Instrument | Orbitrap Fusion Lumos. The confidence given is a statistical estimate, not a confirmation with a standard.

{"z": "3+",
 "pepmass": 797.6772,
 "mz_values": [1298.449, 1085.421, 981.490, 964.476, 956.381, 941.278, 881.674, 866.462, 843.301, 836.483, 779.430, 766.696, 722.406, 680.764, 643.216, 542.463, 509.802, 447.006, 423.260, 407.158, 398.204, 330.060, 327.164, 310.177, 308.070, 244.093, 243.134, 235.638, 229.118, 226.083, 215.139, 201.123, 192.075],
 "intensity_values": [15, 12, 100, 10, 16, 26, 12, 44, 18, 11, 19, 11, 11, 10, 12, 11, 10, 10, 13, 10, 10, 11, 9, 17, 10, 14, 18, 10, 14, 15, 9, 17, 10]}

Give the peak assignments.
- 310.177: y2 +YK
- 423.260: y3 +L
- 722.406: y6 +DLA
- 779.430: y7 +G
- 866.462: y8 +S
- 981.490: y9 +D
- 243.134: b2 +LE
- 941.278: b8
- 843.301: b8-H3PO4
- 956.381: b9-H3PO4
- 1085.421: b10-H3PO4
- 215.139: a2
- 201.123: internal-DL-CO
- 226.083: internal-EN-H2O
- 229.118: internal-DL
- 244.093: internal-EN

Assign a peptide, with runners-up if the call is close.
LEADDS(ph)DDLENIDSGDLALYK
Chance of being right: 99%
Other contenders: nothing close

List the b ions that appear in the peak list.
b2 and b8.

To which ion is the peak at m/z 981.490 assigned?
m/z 981.490, ion y9, the last 9 residues (DSGDLALYK), charge 1+.

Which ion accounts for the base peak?
The ion y9 gives the peak at m/z 981.490; it corresponds to the last 9 residues (DSGDLALYK), charge 1+.

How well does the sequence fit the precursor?
m/z (calc) = 797.6756; error = +2.0 ppm.